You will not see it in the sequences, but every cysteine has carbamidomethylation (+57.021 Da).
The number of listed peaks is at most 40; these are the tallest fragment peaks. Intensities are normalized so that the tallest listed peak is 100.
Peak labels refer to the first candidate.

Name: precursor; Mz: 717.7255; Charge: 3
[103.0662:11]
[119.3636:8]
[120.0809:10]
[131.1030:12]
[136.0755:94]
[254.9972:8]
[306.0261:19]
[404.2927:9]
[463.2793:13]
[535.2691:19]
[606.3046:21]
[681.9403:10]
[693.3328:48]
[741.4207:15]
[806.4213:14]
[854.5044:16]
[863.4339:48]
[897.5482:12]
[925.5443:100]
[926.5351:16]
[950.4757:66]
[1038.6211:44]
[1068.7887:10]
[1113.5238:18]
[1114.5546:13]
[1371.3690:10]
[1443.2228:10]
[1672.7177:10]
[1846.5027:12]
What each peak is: imm(Y) (136.0755), b9^2 (463.2793), y4 (535.2691), y5 (606.3046), y6 (693.3328), b7 (741.4207), y7 (806.4213), b8 (854.5044), y8 (863.4339), a9 (897.5482), b9 (925.5443), y9 (950.4757), b10 (1038.6211), y10 (1113.5238)
First choice: VVRTDGILALYSGLSASLCR, 99%
Modifications: only the fixed ones
Elemental formula: C93H159N27O29S
Precursor mass error: +1.3 ppm
Share of listed intensity explained: 76%
Bonds covered: 10 of 19
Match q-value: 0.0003
Protein match: Mitochondrial dicarboxylate carrier (SLC25A10, Q9UBX3)
Position in protein: 51-70
Organism: Homo sapiens
Neutral mass: 2150.155 Da
Order not fixed by the main ion series: V1-I7, S17-R20

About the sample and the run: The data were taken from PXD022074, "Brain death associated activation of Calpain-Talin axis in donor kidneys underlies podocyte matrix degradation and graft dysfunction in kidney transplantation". Sample from Homo sapiens. Sample details: run type: fraction series; material: kidney cortex biopsy, pooled; fraction: gel slice 18. Protease for the digest: trypsin. Measurements were performed with Q Exactive HF as the instrument.